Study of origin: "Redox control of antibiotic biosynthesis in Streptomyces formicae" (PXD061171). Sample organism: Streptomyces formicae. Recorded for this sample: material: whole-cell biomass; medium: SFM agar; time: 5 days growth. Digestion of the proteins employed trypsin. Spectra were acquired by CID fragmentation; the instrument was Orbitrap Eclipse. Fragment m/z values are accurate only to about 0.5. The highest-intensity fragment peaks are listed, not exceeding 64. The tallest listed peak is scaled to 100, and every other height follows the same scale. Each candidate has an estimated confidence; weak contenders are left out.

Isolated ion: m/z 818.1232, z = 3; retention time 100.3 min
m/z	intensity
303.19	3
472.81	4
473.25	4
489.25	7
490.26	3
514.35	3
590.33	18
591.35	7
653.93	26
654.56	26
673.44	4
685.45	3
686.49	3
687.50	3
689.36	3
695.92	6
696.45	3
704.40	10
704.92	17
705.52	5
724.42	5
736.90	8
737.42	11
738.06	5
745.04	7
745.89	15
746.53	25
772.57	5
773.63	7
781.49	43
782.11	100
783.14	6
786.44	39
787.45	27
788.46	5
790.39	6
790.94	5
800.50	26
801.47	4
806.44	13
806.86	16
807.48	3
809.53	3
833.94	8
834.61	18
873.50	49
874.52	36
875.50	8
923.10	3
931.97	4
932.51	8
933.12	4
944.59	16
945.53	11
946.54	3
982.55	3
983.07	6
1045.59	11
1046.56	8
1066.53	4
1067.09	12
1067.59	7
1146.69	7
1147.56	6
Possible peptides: {"[+304.2071]-IALASLATNFTTASPVTWQR": "very strong, 99%"}
Modified residues: a TMTpro tag on the N-terminus | Elemental formula: C105[13C]7H179N27[15N]2O32 | Precursor mass error: +1.3 ppm | Explained intensity: 38% | Backbone bonds with an ion: 9 of 19 | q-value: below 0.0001 | From protein: Uncharacterized protein (KY5_7900c, A0A291QMY5) | Neutral mass: 2451.348 Da
Labelled peaks: y(2) at 303.19; y(3) at 489.25; y(4) at 590.33; y(5) at 689.36; y(6) at 786.44; y(7) at 873.50; y(9) at 1045.59; y(10) at 1146.69; b(4) at 673.44; b(10)²⁺ at 653.93; b(14)²⁺ at 833.94; y(12)²⁺ or b(11)²⁺ at 704.40; y(13)-H2O²⁺ or b(12)-H2O²⁺ at 745.89; b(13)-H2O²⁺ or y(14)-H2O²⁺ at 781.49; b(7) or y(8) at 944.59; b(18)-H2O²⁺ or b(18)-NH3²⁺ at 1067.09; y(3) iso1 at 490.26; y(4) iso1 at 591.35; y(9) iso1 at 1046.56; y(10) iso1 at 1147.56